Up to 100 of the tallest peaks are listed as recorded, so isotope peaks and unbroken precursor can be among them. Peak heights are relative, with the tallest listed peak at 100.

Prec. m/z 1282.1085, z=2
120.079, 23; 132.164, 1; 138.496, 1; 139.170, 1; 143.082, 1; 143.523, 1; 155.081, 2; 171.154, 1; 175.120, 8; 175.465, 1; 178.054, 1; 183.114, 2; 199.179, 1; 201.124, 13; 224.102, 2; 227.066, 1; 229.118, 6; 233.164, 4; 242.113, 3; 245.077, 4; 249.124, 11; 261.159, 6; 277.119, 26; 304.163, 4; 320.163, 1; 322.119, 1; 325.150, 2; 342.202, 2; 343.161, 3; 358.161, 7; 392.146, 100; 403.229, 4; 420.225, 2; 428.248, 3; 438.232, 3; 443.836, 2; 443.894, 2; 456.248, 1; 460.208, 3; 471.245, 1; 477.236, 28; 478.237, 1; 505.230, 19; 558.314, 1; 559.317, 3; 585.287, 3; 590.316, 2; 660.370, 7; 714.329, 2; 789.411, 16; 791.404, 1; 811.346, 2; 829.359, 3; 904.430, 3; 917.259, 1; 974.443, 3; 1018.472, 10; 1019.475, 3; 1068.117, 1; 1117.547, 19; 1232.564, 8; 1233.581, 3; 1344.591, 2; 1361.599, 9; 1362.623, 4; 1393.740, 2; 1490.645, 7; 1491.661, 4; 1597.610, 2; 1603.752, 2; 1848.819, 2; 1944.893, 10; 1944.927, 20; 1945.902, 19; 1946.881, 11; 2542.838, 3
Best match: FEDIIPGSTLEEDVNDETGVVER, 0.99
Molecular formula: C109H171N27O44
Precursor error: +2.0 ppm
Matched intensity: 77%
Cleavages seen: 18 of 22
Source protein: DNA-directed RNA polymerase subunit beta' (rpoC, A0AA87NRH8)
Observed mass: 2562.202 Da
Peaks accounted for: 120.079: immonium F; 155.081: internal PG; 175.120: y1; 201.124: internal DI-CO; 224.102: internal PGS-H2O; 227.066: internal ED-H2O; 229.118: internal DI; 242.113: internal PGS; 245.077: internal ED; 249.124: a2; 277.119: b2; 304.163: y2; 342.202: internal DII; 343.161: internal PGST; 358.161: internal EDI; 392.146: b3; 403.229: y3; 456.248: internal PGSTL; 471.245: internal EDII; 477.236: a4; 478.237: a4 isotope; 505.230: b4; 559.317: y5; 585.287: internal PGSTLE; 660.370: y6; 789.411: y7; 904.430: y8; 1018.472: y9; 1019.475: y9 isotope; 1117.547: y10; 1232.564: y11; 1344.591: y12-NH3; 1361.599: y12; 1490.645: y13; 1491.661: y13 isotope; 1603.752: y14; 1848.819: y17; 1945.902: y18

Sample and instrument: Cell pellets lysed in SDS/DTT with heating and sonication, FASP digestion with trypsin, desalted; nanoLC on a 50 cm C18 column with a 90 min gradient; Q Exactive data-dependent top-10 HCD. The sample: material: cell pellet. Proteins were proteolysed with trypsin. Source instrument: Q Exactive.